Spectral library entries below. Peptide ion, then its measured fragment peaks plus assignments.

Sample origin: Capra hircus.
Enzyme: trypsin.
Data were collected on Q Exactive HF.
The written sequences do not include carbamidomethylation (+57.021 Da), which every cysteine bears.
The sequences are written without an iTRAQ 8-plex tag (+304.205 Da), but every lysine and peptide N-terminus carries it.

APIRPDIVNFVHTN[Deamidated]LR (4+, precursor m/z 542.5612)
101.071; 48
110.071; 853 "imm H"
130.087; 43
138.817; 59
141.092; 47
145.100; 82
147.109; 110
149.117; 63
153.108; 127
156.112; 45
163.111; 62
171.278; 60
175.119; 303 "y1"
190.469; 46
201.182; 148
203.104; 103
203.184; 89
205.191; 70
213.089; 66 "internal-PD"
219.194; 138
227.409; 106
227.438; 90
231.099; 134
239.117; 52
288.203; 999 "y2"
305.208; 68
312.169; 111 "y5-H2O++"
321.174; 133 "y5++"
348.248; 50
354.141; 70 "internal-HTN[Deamidated]"
376.246; 422 "b1"
403.231; 103 "y3"
441.791; 53
442.307; 60
451.315; 210
461.296; 51
464.094; 41
467.231; 43
477.785; 907 "b6++"
498.858; 52
504.278; 190 "y4"
534.330; 349 "b7++"
570.354; 55
583.865; 303 "b8++"
623.332; 70 "y5-H2O"
624.328; 64
626.885; 108
640.882; 559 "b9++"
641.338; 511 "y5"
650.358; 63
700.426; 58
740.408; 129 "y6"
905.523; 70
976.556; 190
1067.663; 48 "b7"
1106.031; 48
1281.752; 55
1367.996; 51
Posterior probability: 99%

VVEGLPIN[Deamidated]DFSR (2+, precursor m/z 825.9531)
110.071; 569
126.055; 93
136.076; 98
139.087; 138
141.092; 136
141.104; 119
143.108; 108
145.100; 298
147.109; 404
149.117; 107
158.092; 129 "y1-NH3"
163.111; 167
165.118; 110
171.094; 124
175.119; 429 "y1"
183.150; 179
201.182; 445
203.184; 205
205.190; 105
210.088; 380
217.134; 583
219.191; 247
221.194; 175
227.429; 413
235.110; 87 "internal-FS"
238.083; 215
245.126; 312 "y2-NH3"
286.139; 94 "internal-VEG"
295.102; 90
304.225; 160
305.209; 300
376.284; 187 "a1"
378.130; 80 "internal-N[Deamidated]DF"
404.277; 880 "b1"
409.219; 796 "y3"
441.201; 117
451.316; 205
503.345; 230 "b2"
512.236; 116
524.248; 999 "y4"
525.241; 91
544.225; 145
565.355; 159
571.394; 234
621.263; 87 "y5-H2O"
622.244; 134 "y5-NH3"
632.386; 114 "b3"
636.391; 178
639.272; 673 "y5"
641.274; 155
689.409; 326 "b4"
750.434; 192
752.391; 220
802.496; 217 "b5"
832.381; 143 "y7-NH3"
849.411; 423 "y7"
863.533; 139
1019.511; 260 "y9"
1148.545; 123 "y10"
1247.628; 311 "y11"
1257.601; 84
1309.656; 83
1346.712; 357
1406.739; 118
Posterior probability: 99%